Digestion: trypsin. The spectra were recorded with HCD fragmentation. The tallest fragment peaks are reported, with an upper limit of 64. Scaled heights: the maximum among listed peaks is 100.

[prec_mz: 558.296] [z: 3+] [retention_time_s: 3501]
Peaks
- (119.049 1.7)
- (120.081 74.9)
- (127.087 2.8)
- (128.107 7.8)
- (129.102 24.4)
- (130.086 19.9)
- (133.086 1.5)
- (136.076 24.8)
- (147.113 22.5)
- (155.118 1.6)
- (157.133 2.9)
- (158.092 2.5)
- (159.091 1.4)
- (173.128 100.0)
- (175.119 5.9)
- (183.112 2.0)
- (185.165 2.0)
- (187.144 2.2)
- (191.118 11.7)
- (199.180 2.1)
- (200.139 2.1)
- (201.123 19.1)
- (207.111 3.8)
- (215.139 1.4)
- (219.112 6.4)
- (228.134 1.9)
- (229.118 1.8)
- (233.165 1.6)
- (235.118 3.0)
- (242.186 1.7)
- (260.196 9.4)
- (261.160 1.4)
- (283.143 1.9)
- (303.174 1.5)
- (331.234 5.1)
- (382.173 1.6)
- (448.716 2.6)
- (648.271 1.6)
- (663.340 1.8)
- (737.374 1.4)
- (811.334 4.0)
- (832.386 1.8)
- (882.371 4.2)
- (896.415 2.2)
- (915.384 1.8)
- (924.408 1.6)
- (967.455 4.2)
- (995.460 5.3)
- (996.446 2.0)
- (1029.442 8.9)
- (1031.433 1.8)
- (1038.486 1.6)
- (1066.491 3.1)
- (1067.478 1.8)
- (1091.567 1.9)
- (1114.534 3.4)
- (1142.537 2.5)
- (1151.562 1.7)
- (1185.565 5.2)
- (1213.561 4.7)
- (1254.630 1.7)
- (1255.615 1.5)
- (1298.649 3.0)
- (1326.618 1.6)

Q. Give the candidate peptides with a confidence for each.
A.
1. SLFAYFDRDNIALK (99%)

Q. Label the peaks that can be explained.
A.
147.113  y1
260.196  y2
331.234  y3
663.340  y11 2+
201.123  b2
129.102  y1-H2O
130.086  y1-NH3
242.186  y2-H2O
183.112  b2-H2O
173.128  a2
191.118  internal-FA-CO
200.139  internal-NI-CO
219.112  internal-FA
228.134  internal-NI
233.165  internal-LF-CO
261.160  internal-LF
382.173  internal-FAY
120.081  Imm-F
136.076  Imm-Y